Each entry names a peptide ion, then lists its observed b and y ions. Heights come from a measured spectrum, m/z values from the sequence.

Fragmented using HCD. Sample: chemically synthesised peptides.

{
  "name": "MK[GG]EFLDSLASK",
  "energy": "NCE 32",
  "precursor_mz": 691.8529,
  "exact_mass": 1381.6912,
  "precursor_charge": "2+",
  "peak_list": [[147.113, 150, "y1"], [234.145, 350, "y2"], [305.182, 220, "y3"], [374.186, 170, "b2"], [418.266, 40, "y4"], [503.228, 220, "b3"], [505.298, 190, "y5"], [620.325, 230, "y6"], [626.333, 280, "y10(2+)"], [650.297, 40, "b4"], [733.409, 220, "y7"], [763.381, 40, "b5"], [880.477, 470, "y8"], [965.440, 60, "b7"], [1009.520, 999, "y9"], [1251.658, 80, "y10"]]
}

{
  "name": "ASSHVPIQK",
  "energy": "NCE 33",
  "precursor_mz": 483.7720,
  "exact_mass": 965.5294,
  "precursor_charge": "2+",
  "peak_list": [[147.113, 480, "y1"], [159.076, 90, "b2"], [275.171, 250, "y2"], [290.148, 90, "b6(2+)"], [361.221, 260, "y6(2+)"], [383.167, 549, "b4"], [388.255, 60, "y3"], [404.737, 260, "y7(2+)"], [448.253, 190, "y8(2+)"], [482.236, 999, "b5"], [485.308, 939, "y4"], [579.289, 180, "b6"], [584.377, 340, "y5"], [692.373, 270, "b7"], [721.436, 70, "y6"], [808.468, 80, "y7"], [820.431, 60, "b8"]]
}

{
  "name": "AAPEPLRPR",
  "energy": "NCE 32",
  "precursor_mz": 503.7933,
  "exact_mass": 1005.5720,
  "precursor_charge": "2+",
  "peak_list": [[143.081, 40, "b2"], [175.119, 30, "y1"], [240.134, 20, "b3"], [272.172, 40, "y2"], [319.708, 280, "y5(2+)"], [384.230, 10, "y6(2+)"], [432.756, 999, "y7(2+)"], [468.275, 130, "y8(2+)"], [638.410, 140, "y5"], [735.415, 20, "b7"], [767.452, 20, "y6"], [864.505, 70, "y7"]]
}